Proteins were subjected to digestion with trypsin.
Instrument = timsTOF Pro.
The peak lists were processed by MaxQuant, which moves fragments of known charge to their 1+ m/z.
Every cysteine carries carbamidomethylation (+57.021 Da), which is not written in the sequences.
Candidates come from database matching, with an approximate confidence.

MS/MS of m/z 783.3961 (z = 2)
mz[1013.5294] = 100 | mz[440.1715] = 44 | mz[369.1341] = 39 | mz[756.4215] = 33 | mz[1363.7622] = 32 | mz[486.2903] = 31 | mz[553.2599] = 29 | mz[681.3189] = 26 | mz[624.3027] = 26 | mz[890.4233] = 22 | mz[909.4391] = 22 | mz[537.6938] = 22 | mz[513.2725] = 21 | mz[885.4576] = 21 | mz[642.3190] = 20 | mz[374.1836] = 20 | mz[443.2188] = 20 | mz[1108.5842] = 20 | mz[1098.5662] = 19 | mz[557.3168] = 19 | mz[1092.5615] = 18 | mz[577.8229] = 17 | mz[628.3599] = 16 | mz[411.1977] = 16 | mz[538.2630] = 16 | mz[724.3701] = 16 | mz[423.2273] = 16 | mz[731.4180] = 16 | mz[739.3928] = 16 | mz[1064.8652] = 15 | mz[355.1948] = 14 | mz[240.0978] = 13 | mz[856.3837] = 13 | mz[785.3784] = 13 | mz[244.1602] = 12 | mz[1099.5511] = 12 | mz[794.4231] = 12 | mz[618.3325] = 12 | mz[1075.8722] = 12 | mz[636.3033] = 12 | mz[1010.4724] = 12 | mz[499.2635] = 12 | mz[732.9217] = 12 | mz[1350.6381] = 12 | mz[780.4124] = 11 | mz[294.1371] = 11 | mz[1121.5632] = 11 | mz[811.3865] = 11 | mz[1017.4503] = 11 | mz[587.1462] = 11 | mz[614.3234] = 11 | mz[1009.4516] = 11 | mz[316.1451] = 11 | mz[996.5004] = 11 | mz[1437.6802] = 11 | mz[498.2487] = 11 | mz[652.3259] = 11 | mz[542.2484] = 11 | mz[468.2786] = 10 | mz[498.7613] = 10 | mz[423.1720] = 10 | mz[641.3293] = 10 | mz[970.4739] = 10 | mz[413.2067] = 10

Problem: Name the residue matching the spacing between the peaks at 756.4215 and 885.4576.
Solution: Measured gap 129.0361 versus residue mass 129.0426: a match to glutamate (E).

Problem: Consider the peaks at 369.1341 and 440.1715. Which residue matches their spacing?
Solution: Between the peaks lies a gap of 71.0374, matching alanine (A), for which the residue mass is 71.0371.

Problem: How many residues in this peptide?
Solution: Residue count: 14.

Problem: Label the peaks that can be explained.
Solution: 1013.5294: y_9, 440.1715: b_4, 369.1341: b_3, 756.4215: y_7, 486.2903: y_4, 553.2599: b_5, 681.3189: b_6, 885.4576: y_8, 1108.5842: y_10-H2O, 628.3599: y_6, 739.3928: y_7-NH3, 355.1948: y_3-H2O, 240.0978: b_2, 499.2635: y_9-NH3^2+i, 1009.4516: b_9, 996.5004: y_9-NH3, 468.2786: y_4-H2O, 498.7613: y_9-NH3^2

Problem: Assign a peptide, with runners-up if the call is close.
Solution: (-17.03)-QQEALQEQAALEPK
Estimated confidence: 99%

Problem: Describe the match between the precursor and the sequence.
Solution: By calculation the m/z is 783.3939, which means an error of +2.8 ppm.

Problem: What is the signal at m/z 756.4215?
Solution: The ion at m/z 756.4215 is y_7, corresponding to the last 7 residues (QAALEPK), charge 1+.

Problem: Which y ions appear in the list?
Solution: y4, y6, y7, y8 and y9.